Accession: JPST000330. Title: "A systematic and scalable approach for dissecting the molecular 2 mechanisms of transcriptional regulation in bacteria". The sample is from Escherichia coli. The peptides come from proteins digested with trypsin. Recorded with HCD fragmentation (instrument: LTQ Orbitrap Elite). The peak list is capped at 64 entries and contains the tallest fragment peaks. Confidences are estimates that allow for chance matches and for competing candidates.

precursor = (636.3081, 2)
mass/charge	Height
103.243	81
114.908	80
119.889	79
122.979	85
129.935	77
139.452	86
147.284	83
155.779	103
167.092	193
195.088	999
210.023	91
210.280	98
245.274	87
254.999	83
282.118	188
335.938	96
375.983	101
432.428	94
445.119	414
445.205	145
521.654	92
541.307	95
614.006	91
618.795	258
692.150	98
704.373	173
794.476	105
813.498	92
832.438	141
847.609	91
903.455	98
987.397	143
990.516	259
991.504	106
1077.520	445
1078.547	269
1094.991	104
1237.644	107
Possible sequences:
  GHSSAQYSGEIK[Label:13C(6)15N(2)] (high, 99%)
PTMs: a heavy SILAC label on K12
Formula: C47[13C]6H82N14[15N]2O20
Monoisotopic mass: 1270.6033 Da
Explained intensity: 47%
Cleavages seen: 6 of 11
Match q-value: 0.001
Protein match: Inhibitor of g-type lysozyme (pliG, P76002)
Residues: 34-45
Observed mass: 1270.602 Da
Order not fixed by the main ion series: G1-H2, S8-K12
Peak identities: a2 at 167.092 | b2 at 195.088 | b3 at 282.118 | y5 at 541.307 | y6 at 704.373 | y7 at 832.438 | y8 at 903.455 | b10-NH3 at 987.397 | y9 at 990.516 | y9 isotope at 991.504 | y10 at 1077.520